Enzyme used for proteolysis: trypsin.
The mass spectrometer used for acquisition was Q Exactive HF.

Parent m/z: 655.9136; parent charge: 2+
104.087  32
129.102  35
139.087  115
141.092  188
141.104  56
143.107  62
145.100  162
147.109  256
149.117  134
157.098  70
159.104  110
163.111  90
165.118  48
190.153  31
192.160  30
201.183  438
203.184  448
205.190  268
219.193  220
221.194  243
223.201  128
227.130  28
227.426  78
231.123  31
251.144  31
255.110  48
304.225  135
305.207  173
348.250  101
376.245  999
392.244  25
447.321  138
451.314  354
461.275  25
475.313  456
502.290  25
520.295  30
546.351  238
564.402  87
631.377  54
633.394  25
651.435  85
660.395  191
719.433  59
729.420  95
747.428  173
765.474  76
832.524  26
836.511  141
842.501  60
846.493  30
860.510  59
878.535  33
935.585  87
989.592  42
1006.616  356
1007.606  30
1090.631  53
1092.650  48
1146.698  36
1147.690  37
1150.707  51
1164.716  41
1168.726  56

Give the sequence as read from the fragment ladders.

Precursor neutral mass is 1309.813 Da (m/z 655.9136, charge state 2+).

In the y series, reading runs from the C-terminus and begins at water plus a proton (19.018):
y1 451.314: +432.296 = K(+304.21)
y2 564.402: +113.088 = L/I
y3 651.435: +87.033 = S
y4 765.474: +114.039 = N
y5 836.511: +71.037 = A
y6 935.585: +99.074 = V
Taking the last y ion from MH+ leaves 375.23 = A with the terminal +304.21

Start at 1.007 (a proton) and follow the b series from the N-terminus:
b1 376.245: +375.238 = A with the terminal +304.21
b2 475.313: +99.068 = V
b3 546.351: +71.038 = A
b4 660.395: +114.044 = N
b5 747.428: +87.033 = S
b6 860.510: +113.082 = L/I
Step from the last b ion to MH+ less water: 432.30 = K(+304.21)

The matched peptide reads [+304.2054]-AVANSLK[+304.2054] and has a calculated mass of 1309.818 Da. These steps cannot tell L from I.

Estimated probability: 0.99
Annotated peaks: 376.245 b1 | 475.313 b2 | 451.314 y1 | 546.351 b3 | 660.395 b4 | 747.428 b5 | 836.511 y5 | 447.321 a2 | 348.250 a1 | 729.420 b5-H2O | 564.402 y2 | 935.585 y6 | 651.435 y3 | 765.474 y4 | 842.501 b6-H2O | 719.433 a5 | 860.510 b6